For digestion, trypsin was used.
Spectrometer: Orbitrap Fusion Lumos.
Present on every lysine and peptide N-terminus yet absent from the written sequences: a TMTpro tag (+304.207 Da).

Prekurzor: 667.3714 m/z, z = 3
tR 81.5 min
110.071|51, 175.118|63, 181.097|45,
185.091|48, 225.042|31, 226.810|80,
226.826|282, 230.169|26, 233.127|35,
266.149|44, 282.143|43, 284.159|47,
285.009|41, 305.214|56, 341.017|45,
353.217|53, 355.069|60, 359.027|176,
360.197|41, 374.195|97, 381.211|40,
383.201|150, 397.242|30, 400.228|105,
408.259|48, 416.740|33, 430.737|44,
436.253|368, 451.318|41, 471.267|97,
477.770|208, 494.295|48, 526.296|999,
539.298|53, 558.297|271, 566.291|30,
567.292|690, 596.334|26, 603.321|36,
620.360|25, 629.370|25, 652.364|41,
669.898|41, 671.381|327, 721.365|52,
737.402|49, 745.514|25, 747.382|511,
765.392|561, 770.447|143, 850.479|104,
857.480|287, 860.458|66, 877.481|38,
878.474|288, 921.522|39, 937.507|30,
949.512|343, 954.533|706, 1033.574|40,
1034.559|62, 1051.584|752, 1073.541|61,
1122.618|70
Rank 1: MMPTLAPPSVLSAPQR, confident, 99%
Formula: C82[13C]7H151N21[15N]2O24S2
Calculated monoisotopic mass: 1999.0919 Da
Mass error: +0.2 ppm
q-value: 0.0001
Residues the ladder does not order: P3-T4, P14-Q15
Peak assignments:
110.071|51 = ?, 175.118|63 = y1, 181.097|45 = ?,
185.091|48 = internal PS, 225.042|31 = ?, 226.810|80 = ?,
226.826|282 = ?, 230.169|26 = ?, 233.127|35 = ?,
266.149|44 = internal APP, 282.143|43 = internal PPS, 284.159|47 = internal PSV,
285.009|41 = ?, 305.214|56 = cleaved tag, 341.017|45 = ?,
353.217|53 = ?, 355.069|60 = ?, 359.027|176 = ?,
360.197|41 = ?, 374.195|97 = ?, 381.211|40 = internal PPSV,
383.201|150 = y3-NH3, 397.242|30 = internal PSVL, 400.228|105 = y3,
408.259|48 = a1, 416.740|33 = ?, 430.737|44 = ?,
436.253|368 = b1, 451.318|41 = ?, 471.267|97 = y4,
477.770|208 = y9^2+, 494.295|48 = internal PPSVL, 526.296|999 = y10^2+,
539.298|53 = a2, 558.297|271 = y5, 566.291|30 = ?,
567.292|690 = b2, 596.334|26 = ?, 603.321|36 = ?,
620.360|25 = ?, 629.370|25 = ?, 652.364|41 = ?,
669.898|41 = ?, 671.381|327 = y6, 721.365|52 = ?,
737.402|49 = a4, 745.514|25 = ?, 747.382|511 = b4-H2O,
765.392|561 = b4, 770.447|143 = y7, 850.479|104 = a5,
857.480|287 = y8, 860.458|66 = b5-H2O, 877.481|38 = ?,
878.474|288 = b5, 921.522|39 = a6, 937.507|30 = y9-NH3,
949.512|343 = b6, 954.533|706 = y9, 1033.574|40 = y10-H2O,
1034.559|62 = y10-NH3, 1051.584|752 = y10, 1073.541|61 = ?,
1122.618|70 = y11